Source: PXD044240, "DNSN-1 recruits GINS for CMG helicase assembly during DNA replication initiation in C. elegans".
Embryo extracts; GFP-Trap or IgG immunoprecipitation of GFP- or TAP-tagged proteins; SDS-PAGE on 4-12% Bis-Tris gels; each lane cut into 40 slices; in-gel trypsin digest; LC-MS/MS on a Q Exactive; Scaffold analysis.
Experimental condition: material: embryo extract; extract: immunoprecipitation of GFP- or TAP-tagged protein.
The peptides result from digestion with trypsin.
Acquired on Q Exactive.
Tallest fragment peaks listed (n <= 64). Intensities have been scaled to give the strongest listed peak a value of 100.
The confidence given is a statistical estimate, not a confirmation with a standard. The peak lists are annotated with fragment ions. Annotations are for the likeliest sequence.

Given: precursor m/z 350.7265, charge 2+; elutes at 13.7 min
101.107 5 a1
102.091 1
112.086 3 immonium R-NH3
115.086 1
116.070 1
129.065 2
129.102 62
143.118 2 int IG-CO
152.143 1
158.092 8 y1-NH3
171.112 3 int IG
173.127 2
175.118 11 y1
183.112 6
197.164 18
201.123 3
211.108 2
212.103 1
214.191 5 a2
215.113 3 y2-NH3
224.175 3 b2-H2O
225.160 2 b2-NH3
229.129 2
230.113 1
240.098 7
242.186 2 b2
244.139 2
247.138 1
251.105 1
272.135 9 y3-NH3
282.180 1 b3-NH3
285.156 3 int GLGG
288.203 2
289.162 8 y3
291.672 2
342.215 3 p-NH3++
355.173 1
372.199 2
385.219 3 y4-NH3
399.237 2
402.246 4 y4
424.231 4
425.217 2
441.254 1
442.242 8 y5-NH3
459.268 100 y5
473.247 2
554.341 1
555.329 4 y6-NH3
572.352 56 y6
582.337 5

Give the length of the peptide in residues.
Length: 7 residues.

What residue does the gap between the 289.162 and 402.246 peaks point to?
Observed 113.084, residue mass 113.084, matched to leucine or isoleucine (L/I).

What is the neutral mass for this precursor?
The calculation (m/z − 1.00728) × 2 returns 699.438 Da.

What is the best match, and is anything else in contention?
KIGLGGR
Certainty: 99%

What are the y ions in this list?
y1, y3, y4, y5 and y6.